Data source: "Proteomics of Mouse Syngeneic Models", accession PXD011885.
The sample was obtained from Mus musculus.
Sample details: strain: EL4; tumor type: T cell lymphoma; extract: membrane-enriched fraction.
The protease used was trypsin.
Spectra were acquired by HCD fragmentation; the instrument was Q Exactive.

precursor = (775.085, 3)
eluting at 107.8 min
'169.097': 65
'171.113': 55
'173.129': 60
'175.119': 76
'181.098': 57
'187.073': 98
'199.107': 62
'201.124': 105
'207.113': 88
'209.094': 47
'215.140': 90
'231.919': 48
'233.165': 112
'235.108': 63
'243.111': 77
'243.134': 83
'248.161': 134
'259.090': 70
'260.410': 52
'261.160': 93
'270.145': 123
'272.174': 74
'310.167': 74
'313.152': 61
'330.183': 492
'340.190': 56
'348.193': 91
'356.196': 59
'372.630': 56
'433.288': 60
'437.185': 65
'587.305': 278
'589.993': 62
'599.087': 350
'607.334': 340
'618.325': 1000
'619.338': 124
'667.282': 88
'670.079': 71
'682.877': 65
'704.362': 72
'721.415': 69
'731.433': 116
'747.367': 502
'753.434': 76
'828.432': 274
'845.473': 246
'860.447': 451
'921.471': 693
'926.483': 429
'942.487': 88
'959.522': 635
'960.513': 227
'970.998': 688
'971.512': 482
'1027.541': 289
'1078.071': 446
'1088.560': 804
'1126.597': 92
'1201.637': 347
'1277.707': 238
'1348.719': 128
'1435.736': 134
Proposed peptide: APTLVWRPGGELWIEPTSSAR
Estimated confidence: high, 99%
Modified residues: none | Chemical formula: C106H163N29O30 | Monoisotopic mass: 2322.2121 Da | Explained intensity: 39% | Protein: Transmembrane protein C16orf54 homolog (Q8C708) | Protein's organism: Mus musculus | Observed mass: 2322.233 Da | Residues whose order the peaks leave open: R7-L12, P16-A20
Matched peaks:
175.119  y1
618.325  y6
747.367  y7
860.447  y8
828.432  y15++
921.471  y16++
970.998  y17++
1027.541  y18++
1078.071  y19++
1126.597  y20++
169.097  b2
270.145  b3
1277.707  b12
340.190  internal IEP